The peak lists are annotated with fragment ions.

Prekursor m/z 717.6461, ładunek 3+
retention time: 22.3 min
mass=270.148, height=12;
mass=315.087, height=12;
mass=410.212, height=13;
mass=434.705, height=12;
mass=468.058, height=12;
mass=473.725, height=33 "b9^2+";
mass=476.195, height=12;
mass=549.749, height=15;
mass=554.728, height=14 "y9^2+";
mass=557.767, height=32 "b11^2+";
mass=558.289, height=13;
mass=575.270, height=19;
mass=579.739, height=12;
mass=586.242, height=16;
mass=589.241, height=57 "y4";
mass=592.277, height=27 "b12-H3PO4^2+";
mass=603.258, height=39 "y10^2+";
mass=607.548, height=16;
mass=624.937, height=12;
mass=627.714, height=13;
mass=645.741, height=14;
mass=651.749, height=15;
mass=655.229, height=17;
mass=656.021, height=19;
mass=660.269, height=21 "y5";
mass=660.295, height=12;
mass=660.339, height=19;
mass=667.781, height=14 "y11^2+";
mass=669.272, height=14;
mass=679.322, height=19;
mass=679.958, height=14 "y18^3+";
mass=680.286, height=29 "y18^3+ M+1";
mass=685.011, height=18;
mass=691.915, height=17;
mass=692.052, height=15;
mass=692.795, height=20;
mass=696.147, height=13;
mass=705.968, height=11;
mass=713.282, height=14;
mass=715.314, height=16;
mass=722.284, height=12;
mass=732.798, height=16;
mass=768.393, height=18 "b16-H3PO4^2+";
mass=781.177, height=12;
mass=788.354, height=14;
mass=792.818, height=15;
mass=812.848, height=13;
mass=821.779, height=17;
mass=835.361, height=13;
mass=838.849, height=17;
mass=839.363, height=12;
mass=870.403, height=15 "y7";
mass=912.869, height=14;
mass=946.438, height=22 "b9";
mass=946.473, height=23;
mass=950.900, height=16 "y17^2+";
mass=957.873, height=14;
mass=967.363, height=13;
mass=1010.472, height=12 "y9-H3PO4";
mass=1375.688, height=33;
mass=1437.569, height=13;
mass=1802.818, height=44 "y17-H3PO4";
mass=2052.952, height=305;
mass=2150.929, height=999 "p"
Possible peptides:
1. IHGSGHVEEPAS[+79.9663]PLAAY[+79.9663]QK: 0.99
Modifications: phosphorylation on S12 and phosphorylation on Y17
Chemical formula: C88H137N25O34P2
Monoisotopic mass: 2149.9235 Da
Precursor mass error: -3.3 ppm
Bond coverage: 9 of 18
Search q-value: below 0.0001
Protein: Ankyrin-3 (ANK3, Q12955)
Protein positions: 4287-4305
Organism: Homo sapiens
Observed mass: 2149.916 Da
Order not shown by the fragments: G3-E8, P13-L14, A16-K19

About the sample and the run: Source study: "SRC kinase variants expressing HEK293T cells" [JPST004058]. Sample from Homo sapiens. The sample: strain: HEK293T; material: cell lysate; extract: TiO2 phosphopeptide enrichment. Peptides were generated by digestion with trypsin.